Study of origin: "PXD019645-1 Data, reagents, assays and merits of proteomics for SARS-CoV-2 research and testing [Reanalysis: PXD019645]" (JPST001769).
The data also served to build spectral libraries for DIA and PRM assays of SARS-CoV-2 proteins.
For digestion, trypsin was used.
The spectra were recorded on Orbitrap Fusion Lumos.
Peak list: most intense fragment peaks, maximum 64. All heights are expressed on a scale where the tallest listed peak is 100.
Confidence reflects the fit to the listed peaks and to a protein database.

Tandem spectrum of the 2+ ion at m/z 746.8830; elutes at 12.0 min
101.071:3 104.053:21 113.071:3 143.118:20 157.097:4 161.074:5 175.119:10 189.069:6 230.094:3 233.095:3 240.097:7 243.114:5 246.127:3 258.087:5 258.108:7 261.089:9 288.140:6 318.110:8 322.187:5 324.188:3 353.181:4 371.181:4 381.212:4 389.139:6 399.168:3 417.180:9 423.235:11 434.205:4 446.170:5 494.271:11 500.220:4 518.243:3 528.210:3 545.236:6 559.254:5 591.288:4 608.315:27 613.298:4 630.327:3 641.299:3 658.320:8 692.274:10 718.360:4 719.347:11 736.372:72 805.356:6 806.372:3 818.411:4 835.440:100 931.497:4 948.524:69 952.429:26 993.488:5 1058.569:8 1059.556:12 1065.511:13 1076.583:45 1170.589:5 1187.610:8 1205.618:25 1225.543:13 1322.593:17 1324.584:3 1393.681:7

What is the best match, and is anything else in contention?
VGMEQLVQNATFR
Est. probability: 99%

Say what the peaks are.
101.071 → imm Q
104.053 → imm M
157.097 → b(2)
161.074 → int(GM-CO)
175.119 → y(1)
189.069 → int(GM)
233.095 → int(ME-CO)
240.097 → int(EQ-H2O)
258.108 → int(EQ)
261.089 → int(ME)
288.140 → b(3)
318.110 → int(GME)
322.187 → y(2)
399.168 → b(4)-H2O
417.180 → b(4)
423.235 → y(3)
434.205 → int(NATF)
446.170 → int(GMEQ)
494.271 → y(4)
528.210 → b(5)-NH3
545.236 → b(5)
591.288 → y(5)-NH3
608.315 → y(5)
630.327 → a(6)
641.299 → b(6)-NH3
658.320 → b(6)
718.360 → y(6)-H2O
719.347 → y(6)-NH3
736.372 → y(6)
818.411 → y(7)-NH3
835.440 → y(7)
931.497 → y(8)-NH3
948.524 → y(8)
1058.569 → y(9)-H2O
1059.556 → y(9)-NH3
1076.583 → y(9)
1187.610 → y(10)-H2O
1205.618 → y(10)
1393.681 → y(12)

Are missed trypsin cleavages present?
The peptide contains none.

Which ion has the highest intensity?
What appears at m/z 835.440 is y(7), namely the last 7 residues (VQNATFR), charge 1+.

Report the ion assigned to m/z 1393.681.
Ion: y(12). m/z: 1393.681. Corresponds to the last 12 residues (GMEQLVQNATFR), charge 1+.